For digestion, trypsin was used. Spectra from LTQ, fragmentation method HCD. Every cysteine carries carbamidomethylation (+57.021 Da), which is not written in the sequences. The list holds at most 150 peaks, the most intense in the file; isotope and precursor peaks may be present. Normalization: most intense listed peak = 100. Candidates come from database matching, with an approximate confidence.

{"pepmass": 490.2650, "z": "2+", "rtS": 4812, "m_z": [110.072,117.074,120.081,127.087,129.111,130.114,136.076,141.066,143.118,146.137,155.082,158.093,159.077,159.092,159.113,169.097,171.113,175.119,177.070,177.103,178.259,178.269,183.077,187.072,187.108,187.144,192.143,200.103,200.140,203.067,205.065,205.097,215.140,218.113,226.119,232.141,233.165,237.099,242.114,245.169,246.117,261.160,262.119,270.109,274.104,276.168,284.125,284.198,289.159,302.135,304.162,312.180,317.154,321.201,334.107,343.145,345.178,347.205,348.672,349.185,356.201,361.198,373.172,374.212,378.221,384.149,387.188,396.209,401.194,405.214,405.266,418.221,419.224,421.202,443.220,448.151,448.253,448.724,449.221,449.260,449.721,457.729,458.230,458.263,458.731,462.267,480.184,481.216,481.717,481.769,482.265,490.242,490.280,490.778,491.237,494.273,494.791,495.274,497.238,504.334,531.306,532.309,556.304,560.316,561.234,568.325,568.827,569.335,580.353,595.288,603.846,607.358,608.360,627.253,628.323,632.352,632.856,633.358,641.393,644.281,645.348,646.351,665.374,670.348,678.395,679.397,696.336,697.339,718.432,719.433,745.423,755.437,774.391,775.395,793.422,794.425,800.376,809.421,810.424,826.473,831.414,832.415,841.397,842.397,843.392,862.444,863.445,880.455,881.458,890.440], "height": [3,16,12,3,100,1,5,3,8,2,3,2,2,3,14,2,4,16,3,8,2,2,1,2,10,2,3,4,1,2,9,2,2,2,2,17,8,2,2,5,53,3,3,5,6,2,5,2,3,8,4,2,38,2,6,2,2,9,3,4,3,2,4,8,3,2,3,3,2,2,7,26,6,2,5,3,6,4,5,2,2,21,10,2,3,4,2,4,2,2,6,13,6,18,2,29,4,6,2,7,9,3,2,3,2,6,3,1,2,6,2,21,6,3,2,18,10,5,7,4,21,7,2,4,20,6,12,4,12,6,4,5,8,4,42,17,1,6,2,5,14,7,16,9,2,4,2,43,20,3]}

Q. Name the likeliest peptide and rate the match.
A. VSDALFATR - 99%

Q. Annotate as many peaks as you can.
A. {"880.46": "y8", "793.42": "y7", "494.27": "y4", "607.36": "y5", "678.40": "y6", "881.46": "y8 M+1", "794.43": "y7 M+1", "175.12": "y1", "159.11": "a2", "120.08": "Imm-F", "187.11": "b2", "347.21": "y3", "302.14": "b3", "679.40": "y6 M+1", "495.27": "y4 M+1", "608.36": "y5 M+1", "274.10": "internal SDA", "284.13": "b3-H2O", "373.17": "b4", "862.44": "y8-H2O", "387.19": "internal SDAL", "276.17": "y2", "345.18": "a4", "863.45": "y8-H2O M+1", "158.09": "y1-NH3", "169.10": "b2-H2O"}

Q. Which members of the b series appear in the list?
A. b2, b3 and b4.

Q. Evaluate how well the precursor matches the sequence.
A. The theoretical m/z is 490.2640, which gives an error of +2.0 ppm.